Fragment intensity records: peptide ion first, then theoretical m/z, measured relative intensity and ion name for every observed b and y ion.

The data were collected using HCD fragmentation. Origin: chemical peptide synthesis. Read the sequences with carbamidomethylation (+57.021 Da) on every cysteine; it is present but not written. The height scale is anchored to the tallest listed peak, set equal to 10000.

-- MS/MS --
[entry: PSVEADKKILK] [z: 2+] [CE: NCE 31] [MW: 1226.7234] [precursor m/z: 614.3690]
MZ	INTENSITY	ion
147.113	6802	y1
185.092	8701	b2
260.197	6099	y2
284.160	3301	b3
373.281	1899	y3
408.271	300	y7^2+
413.203	3899	b4
428.232	900	b8^2+
472.792	1200	y8^2+
484.240	1100	b5
484.774	2100	b9^2+
501.376	1801	y4
522.327	6499	y9^2+
541.316	6602	b10^2+
565.843	10000	y10^2+
599.267	2800	b6
629.471	4099	y5
727.362	1500	b7
744.498	2400	y6
815.535	5801	y7
855.457	2200	b8
944.578	7202	y8
968.541	2800	b9
1043.646	3601	y9
1081.625	3000	b10
1130.678	4399	y10

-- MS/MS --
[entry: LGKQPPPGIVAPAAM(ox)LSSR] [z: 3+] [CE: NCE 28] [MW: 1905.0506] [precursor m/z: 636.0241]
MZ	INTENSITY	ion
171.113	200	b2
262.151	200	y2
299.208	200	b3
349.183	300	y3
388.227	500	b8^2+
424.718	7202	y8^2+
427.266	700	b4
444.769	2100	b9^2+
460.237	1899	y9^2+
462.267	900	y4
494.303	2300	b10^2+
524.319	300	b5
529.821	1899	b11^2+
578.348	200	b12^2+
609.302	400	y5
621.372	200	b6
680.340	800	y6
691.877	400	y14^2+
718.425	200	b7
740.403	700	y15^2+
751.377	900	y7
775.446	1100	b8
848.429	10000	y8
888.530	2600	b9
919.467	2200	y9
987.599	700	b10
1018.535	700	y10
1058.636	1200	b11

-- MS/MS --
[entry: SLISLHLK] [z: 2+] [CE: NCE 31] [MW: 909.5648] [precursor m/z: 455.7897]
MZ	INTENSITY	ion
147.113	600	y1
201.123	4800	b2
260.197	700	y2
314.207	300	b3
355.732	1300	y6^2+
397.256	1700	y3
401.239	100	b4
412.274	200	y7^2+
510.340	1000	y4
597.372	7798	y5
651.382	200	b6
710.456	10000	y6
823.540	100	y7